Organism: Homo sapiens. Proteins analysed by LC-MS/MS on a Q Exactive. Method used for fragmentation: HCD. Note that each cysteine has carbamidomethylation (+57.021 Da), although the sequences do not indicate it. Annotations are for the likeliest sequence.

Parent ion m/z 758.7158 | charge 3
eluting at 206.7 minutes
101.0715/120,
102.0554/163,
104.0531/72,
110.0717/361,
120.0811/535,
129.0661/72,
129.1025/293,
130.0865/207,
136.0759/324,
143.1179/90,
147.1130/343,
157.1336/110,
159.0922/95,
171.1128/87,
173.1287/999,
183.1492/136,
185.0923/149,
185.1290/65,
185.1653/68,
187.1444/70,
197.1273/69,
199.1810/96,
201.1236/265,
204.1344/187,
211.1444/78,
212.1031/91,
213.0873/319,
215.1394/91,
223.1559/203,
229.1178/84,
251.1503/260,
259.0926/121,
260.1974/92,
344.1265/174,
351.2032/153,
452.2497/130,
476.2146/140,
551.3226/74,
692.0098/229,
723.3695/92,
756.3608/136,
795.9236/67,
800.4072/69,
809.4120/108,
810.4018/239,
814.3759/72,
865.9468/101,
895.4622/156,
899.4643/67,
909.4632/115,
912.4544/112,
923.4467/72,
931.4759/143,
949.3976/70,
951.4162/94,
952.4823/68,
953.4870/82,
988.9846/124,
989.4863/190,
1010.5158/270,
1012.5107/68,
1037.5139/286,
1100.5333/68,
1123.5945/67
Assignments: imm E at 102.0554 | imm M at 104.0531 | imm H at 110.0717 | imm F at 120.0811 | y1-H2O at 129.1025 | y1-NH3 at 130.0865 | y1 at 147.1130 | a2 at 173.1287 | int. IP-CO at 183.1492 | int. PD-CO at 185.0923 | int. LT-CO at 187.1444 | int. LT-H2O at 197.1273 | b2 at 201.1236 | y2 at 204.1344 | int. IP at 211.1444 | int. PD at 213.0873 | int. LT at 215.1394 | int. HL-CO at 223.1559 | int. LD at 229.1178 | int. HL at 251.1503 | int. PDM at 344.1265 | y3 at 351.2032 | y4 at 452.2497 | y5 at 551.3226 | y19^3 at 692.0098 | y7 at 723.3695 | y15-H2O^2 at 800.4072 | y15^2 at 809.4120 | y8 at 810.4018 | y16^2 at 865.9468 | b8 at 899.4643 | y9 at 909.4632 | y17^2 at 931.4759 | y18^2 at 988.9846 | y18^2 M+1 at 989.4863 | y10 at 1010.5158 | y19^2 at 1037.5139 | y11 at 1123.5945
Hits:
* SIPDMLELDHLTVSGDVTFGK | confident, 99%
PTMs: none
Chemical formula: C100H160N24O34S
Precursor error: +0.3 ppm
Bond coverage: 16 of 20
Protein's organism: Homo sapiens
Neutral mass: 2273.126 Da
Order taken from the database: S1-I2, E7-L8, D9-H10, G15-D16